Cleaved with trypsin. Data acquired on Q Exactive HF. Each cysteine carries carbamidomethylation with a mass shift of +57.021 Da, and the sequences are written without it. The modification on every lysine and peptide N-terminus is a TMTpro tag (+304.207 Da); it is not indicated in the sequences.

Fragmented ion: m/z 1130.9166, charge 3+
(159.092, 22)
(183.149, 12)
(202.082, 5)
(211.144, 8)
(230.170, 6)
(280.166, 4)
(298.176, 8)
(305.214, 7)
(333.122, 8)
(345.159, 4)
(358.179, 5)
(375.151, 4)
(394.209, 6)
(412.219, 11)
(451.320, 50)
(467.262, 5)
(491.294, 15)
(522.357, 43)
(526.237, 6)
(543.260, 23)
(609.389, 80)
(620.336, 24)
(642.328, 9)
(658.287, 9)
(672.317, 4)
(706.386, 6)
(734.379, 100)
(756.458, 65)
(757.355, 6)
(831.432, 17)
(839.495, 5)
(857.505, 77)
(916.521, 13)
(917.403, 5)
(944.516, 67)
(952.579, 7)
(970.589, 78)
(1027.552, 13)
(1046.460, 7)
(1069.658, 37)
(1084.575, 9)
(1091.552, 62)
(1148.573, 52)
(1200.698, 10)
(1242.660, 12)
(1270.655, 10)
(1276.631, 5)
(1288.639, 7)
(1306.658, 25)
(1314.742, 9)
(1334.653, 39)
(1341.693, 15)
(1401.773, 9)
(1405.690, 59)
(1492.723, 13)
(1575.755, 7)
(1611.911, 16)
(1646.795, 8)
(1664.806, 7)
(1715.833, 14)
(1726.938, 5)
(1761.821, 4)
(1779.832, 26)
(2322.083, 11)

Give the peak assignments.
451.320 [y1]; 522.357 [y2]; 609.389 [y3]; 756.458 [y4]; 857.505 [y5]; 970.589 [y6]; 1069.658 [y7]; 1200.698 [y8]; 1314.742 [y9]; 1401.773 [y10]; 1611.911 [y12]; 1726.938 [y13]; 491.294 [b1]; 620.336 [b2]; 734.379 [b3]; 831.432 [b4]; 944.516 [b5]; 1091.552 [b6]; 1148.573 [b7]; 1334.653 [b8]; 1405.690 [b9]; 1492.723 [b10]; 1664.806 [b12]; 1779.832 [b13]; 2322.083 [b18]; 839.495 [y5-18]; 952.579 [y6-18]; 1027.552 [b6-64]; 1084.575 [b7-64]; 1270.655 [b8-64]; 1341.693 [b9-64]; 1575.755 [b11-18]; 1646.795 [b12-18]; 1715.833 [b13-64]; 1761.821 [b13-18]; 706.386 [a3]; 916.521 [a5]; 1306.658 [a8]; 183.149 [int. PL-28]; 202.082 [int. SN]; 211.144 [int. PL]; 280.166 [int. PLS-18]; 298.176 [int. PLS]; 333.122 [int. SNM]; 345.159 [int. WAS]; 358.179 [int. PLM[Oxidation]]; 375.151 [int. STAD]; 412.219 [int. PLSN]; 543.260 [int. PLSNM]; 642.328 [int. PLSNMV]; 672.317 [int. PLM[Oxidation]GWA]; 159.092 [Imm-W]; 305.214 [intact tag]

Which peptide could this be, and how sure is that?
WENPLM[Oxidation]GWASTADPLSNMVLTFSAK
Conf.: firm, 99%
Other possibilities: none found